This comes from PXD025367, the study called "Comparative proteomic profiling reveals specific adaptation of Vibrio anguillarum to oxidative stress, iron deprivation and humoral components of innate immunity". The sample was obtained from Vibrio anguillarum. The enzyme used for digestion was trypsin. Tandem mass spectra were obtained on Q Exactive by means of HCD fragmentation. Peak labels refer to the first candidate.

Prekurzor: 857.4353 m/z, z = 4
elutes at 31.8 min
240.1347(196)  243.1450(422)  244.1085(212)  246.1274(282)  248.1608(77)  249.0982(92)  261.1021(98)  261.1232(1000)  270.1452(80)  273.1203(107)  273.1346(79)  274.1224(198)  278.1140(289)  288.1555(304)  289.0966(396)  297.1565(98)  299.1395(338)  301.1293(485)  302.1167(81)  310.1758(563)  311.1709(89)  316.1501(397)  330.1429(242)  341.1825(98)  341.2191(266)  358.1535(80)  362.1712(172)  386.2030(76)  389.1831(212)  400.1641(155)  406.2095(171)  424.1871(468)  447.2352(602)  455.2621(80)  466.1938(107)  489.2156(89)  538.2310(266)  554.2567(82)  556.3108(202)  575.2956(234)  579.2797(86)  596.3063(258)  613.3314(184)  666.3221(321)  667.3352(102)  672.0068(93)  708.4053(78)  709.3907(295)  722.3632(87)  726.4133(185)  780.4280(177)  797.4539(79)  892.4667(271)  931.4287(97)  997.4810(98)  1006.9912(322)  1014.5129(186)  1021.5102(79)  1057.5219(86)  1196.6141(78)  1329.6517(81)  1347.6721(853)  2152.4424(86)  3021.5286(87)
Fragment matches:
m/z 310.1758: y2+
m/z 447.2352: y3+
m/z 575.2956: y4+
m/z 722.3632: y5+
m/z 892.4667: y7+
m/z 1021.5102: y8+
m/z 1347.6721: y11+
m/z 1006.9912: y16++
m/z 1057.5219: y17++
m/z 341.2191: b3+
m/z 455.2621: b4+
m/z 556.3108: b5+
m/z 613.3314: b6+
m/z 726.4133: b7+
m/z 797.4539: b8+
m/z 1014.5129: b10+
m/z 1329.6517: y11-H2O+
m/z 596.3063: b6-NH3+
m/z 708.4053: b7-H2O+
m/z 709.3907: b7-NH3+
m/z 780.4280: b8-NH3+
m/z 997.4810: b10-NH3+
m/z 1196.6141: b12-H2O+
m/z 243.1450: int NK
m/z 246.1274: int C(cam)L-CO
m/z 261.1232: int PY
m/z 270.1452: int SVT-H2O
m/z 273.1203: int NTG
m/z 273.1346: int HY-CO
m/z 274.1224: int C(cam)L
m/z 278.1140: int YN
m/z 288.1555: int SVT
m/z 289.0966: int AGC(cam)
m/z 301.1293: int HY
m/z 330.1429: int NNT
m/z 362.1712: int TPY
m/z 386.2030: int NTGI
m/z 406.2095: int YNK
m/z 424.1871: int PYY
m/z 538.2310: int PYYN
m/z 666.3221: int PYYNK
Peptide: LLNNTGIAGC(cam)LSVTPYYNKPTQEGLFQHYK (prob. 99%)
Theoretical neutral mass: 3425.7078 Da; Explained intensity: 78%; Protein's organism: Vibrio anguillarum; Measured neutral mass: 3425.712 Da